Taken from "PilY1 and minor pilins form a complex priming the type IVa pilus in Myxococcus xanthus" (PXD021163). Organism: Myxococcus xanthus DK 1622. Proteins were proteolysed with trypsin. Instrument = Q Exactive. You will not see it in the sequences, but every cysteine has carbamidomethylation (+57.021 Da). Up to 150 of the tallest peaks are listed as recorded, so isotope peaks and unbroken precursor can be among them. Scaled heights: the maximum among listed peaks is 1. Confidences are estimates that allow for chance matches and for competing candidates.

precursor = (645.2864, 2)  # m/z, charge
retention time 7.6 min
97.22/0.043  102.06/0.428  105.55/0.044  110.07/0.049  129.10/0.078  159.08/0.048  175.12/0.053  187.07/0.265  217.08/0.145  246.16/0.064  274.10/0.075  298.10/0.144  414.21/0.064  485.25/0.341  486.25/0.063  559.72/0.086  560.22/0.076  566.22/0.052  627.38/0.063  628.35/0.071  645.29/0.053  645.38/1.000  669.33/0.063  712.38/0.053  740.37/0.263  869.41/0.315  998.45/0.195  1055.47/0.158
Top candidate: RQEAPSAEEGES (prob. 99%)
Chemical formula: C50H80N16O24 | Monoisotopic mass: 1288.5531 Da | Precursor error: +4.0 ppm | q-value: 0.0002 | From protein: VWA domain-containing protein (MXAN_3275, Q1D799) | Protein positions: 488-499 | Residues whose order the peaks leave open: R1-E3, P5-S6, E11-S12
Identified fragments: 102.06 [immonium E], 159.08 [int(SA)], 187.07 [int(EG)], 217.08 [y2-H2O], 274.10 [y3-H2O], 414.21 [b3], 485.25 [b4], 486.25 [b4 13C], 669.33 [b6], 740.37 [b7], 869.41 [b8], 998.45 [b9], 1055.47 [b10]